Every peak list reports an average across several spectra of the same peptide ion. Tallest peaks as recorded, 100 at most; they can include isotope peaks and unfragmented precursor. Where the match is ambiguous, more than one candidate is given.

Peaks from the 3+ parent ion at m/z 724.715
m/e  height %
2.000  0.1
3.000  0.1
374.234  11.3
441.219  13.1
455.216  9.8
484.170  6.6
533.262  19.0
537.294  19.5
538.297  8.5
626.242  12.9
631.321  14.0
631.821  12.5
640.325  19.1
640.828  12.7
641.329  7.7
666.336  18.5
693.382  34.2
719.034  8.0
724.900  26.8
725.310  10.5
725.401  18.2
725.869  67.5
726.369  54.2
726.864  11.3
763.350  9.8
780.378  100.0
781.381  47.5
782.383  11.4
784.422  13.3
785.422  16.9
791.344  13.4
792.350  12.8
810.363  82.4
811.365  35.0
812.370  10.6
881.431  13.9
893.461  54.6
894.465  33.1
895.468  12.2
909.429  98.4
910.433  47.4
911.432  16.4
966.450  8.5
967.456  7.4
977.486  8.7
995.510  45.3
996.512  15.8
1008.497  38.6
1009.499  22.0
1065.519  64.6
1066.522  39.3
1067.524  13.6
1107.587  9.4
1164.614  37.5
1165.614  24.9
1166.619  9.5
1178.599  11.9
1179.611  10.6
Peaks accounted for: 374.23 y3 | 537.29 y4 | 666.34 y5 | 780.38 y6 | 893.46 y7 | 1107.59 y9 | 1164.61 y10 | 810.36 b9 | 909.43 b10 | 455.22 b10²⁺ | 1008.50 b11 | 1065.52 b12 | 533.26 b12²⁺ | 1178.60 b13 | 640.33 b14²⁺ | 763.35 y6-NH3 | 977.49 y8-NH3 | 631.32 b14-H2O²⁺ | 881.43 a10 | 719.03 prec-NH3³⁺ | 538.30 y4 M+1 | 631.82 b14-H2O²⁺ M+1 | 640.83 b14²⁺ M+1 | 641.33 b14²⁺ M+2 | 781.38 y6 M+1 | 782.38 y6 M+2 | 811.37 b9 M+1 | 812.37 b9 M+2 | 894.47 y7 M+1 | 895.47 y7 M+2 | 910.43 b10 M+1 | 911.43 b10 M+2 | 1009.50 b11 M+1 | 1066.52 b12 M+1 | 1067.52 b12 M+2 | 1165.61 y10 M+1 | 1166.62 y10 M+2 | 1179.61 b13 M+1
Suggested sequence: AIAAHSGSDVVGITINEYQVK
Conf.: confident, 99%
Next best: n/a
Calculated mass: 2171.1222 Da; Bonds covered: 10 of 20

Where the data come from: The sample was obtained from Zea mays. Fragmentation: CID.